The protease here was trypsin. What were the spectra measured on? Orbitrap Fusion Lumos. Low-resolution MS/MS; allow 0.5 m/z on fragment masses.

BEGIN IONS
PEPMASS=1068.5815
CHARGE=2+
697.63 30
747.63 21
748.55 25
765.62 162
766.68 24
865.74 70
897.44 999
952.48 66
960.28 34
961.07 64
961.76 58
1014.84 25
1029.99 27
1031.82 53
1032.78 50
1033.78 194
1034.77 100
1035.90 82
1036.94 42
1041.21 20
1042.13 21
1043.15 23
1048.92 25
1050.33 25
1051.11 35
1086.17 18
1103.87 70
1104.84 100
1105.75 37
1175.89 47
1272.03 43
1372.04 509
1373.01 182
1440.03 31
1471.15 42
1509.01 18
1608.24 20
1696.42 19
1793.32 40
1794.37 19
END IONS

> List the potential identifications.
- SQQPPQVPVAAPAPAPAPVASR - 99%

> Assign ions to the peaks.
697.63 is y7, 747.63 is b7-H2O, 748.55 is b7-NH3, 765.62 is b7, 766.68 is b7+i, 865.74 is y9, 897.44 is y19^2, 961.76 is b9, 1014.84 is b10-H2O, 1032.78 is b10, 1033.78 is y11, 1034.77 is y11+i, 1103.87 is b11, 1104.84 is y12, 1105.75 is y12+i, 1175.89 is y13, 1272.03 is b13, 1372.04 is y15, 1373.01 is y15+i, 1440.03 is b15, 1471.15 is y16, 1509.01 is a16, 1608.24 is b17, 1793.32 is y19, 1794.37 is y19+i

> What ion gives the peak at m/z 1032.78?
m/z 1032.78 is assigned as b10, that is, the first 10 residues (SQQPPQVPVA), charge 1+.

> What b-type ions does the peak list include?
b7, b9, b10, b11, b13, b15 and b17.

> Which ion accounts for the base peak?
m/z 897.44: y19^2, the last 19 residues (PPQVPVAAPAPAPAPVASR), charge 2+.